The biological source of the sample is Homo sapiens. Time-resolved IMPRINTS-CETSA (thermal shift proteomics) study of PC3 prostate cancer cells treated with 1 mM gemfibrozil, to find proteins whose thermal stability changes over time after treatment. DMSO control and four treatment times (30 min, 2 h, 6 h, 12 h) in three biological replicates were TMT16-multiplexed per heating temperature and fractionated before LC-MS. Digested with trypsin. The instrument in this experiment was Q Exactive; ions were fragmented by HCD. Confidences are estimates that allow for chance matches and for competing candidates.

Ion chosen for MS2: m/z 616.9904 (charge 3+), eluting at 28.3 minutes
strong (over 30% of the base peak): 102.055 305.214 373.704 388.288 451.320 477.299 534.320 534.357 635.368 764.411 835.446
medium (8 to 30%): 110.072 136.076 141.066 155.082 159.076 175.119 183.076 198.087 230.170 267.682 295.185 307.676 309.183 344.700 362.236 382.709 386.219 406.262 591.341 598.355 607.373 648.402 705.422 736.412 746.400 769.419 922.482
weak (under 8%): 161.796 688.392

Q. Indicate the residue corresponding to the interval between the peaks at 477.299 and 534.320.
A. Observed 57.021, residue mass 57.021, matched to glycine (G).

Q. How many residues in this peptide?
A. Peptide length = 13 residues.

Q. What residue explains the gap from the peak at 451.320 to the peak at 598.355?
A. The peaks are 147.035 apart, matching methionine (M) with oxidation with residue mass 147.035.

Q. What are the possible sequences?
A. (tmtpro)-TAGTEASGTGNM(ox)K(tmtpro)
Confidence: 0.99
Alternatives: none found

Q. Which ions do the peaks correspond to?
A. y1 (451.320), y2 (598.355), y4 (769.419), b1 (406.262), b2 (477.299), b3 (534.320), b4 (635.368), b5 (764.411), b6 (835.446), b7 (922.482), y2-CH4SO (534.357), y3-CH4SO (648.402), y4-CH4SO (705.422), b5-H2O (746.400), a4 (607.373), a5 (736.412), internal GT-H2O (141.066), internal GT (159.076), imm E (102.055), cleaved tag (305.214)

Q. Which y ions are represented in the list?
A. y1, y2 and y4.

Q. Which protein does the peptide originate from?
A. Glycogen phosphorylase, brain form (PYGB, P11216), residues 669 to 681 (not unique: other genes encoding it, 3).

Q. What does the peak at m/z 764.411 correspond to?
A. Peak at m/z 764.411, assigned b5: the first 5 residues (TAGTE), charge 1+.